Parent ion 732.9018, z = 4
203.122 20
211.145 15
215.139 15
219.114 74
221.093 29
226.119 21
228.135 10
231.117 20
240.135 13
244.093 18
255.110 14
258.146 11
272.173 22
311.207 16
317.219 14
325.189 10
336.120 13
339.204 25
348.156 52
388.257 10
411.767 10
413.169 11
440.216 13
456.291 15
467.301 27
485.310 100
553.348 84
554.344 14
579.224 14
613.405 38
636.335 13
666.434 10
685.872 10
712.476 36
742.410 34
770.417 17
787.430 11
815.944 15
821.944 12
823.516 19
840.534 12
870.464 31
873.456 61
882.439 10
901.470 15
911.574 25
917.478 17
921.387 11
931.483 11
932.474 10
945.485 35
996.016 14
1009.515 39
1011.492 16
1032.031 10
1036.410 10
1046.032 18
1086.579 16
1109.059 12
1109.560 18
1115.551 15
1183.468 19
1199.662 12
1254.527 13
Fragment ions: none
Best hit: no confident match
Measured neutral mass: 2927.578 Da

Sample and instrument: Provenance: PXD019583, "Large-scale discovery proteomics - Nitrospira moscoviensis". The sample is from Nitrospira moscoviensis. Recorded for this sample: strain: M-1; genome: NZ_CP011801.1; material: cells; medium: NOB mineral salts medium with nitrite; setting: membrane bioreactor, steady state; extract: membrane protein fraction (DDM solubilised). Enzyme used for proteolysis: trypsin. Acquisition instrument: Q Exactive.